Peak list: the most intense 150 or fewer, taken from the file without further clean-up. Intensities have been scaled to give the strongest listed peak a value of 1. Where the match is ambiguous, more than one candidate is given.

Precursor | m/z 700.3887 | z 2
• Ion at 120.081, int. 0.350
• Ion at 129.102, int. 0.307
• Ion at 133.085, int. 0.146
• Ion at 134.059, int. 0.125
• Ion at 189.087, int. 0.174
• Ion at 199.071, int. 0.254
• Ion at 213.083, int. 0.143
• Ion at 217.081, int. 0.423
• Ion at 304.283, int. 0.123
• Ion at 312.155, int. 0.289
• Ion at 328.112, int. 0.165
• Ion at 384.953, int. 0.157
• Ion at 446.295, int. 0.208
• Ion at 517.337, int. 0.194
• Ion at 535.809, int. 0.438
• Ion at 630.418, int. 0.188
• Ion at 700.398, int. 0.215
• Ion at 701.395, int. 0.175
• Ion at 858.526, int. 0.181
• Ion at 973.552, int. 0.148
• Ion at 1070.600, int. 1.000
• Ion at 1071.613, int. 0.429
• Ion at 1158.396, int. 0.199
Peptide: DTLPDDLLASVLK
P(correct): 99%
Modifications: none
Precursor error: +1.6 ppm
Annotated peaks: y4 446.295; y5 517.337; y6 630.418; y8 858.526; y9 973.552; y10 1070.600; y10(2+) 535.809; b2 217.081; y1-18 129.102; b2-18 199.071; b3-18 312.155; a2 189.087; int. PDD 328.112; y10 M+1 1071.613

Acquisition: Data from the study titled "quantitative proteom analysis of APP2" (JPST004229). The sample analysed here came from Arabidopsis thaliana. Proteolytic enzyme: trypsin. The fragmentation method was HCD, and the measurements were made on Orbitrap Exploris 480.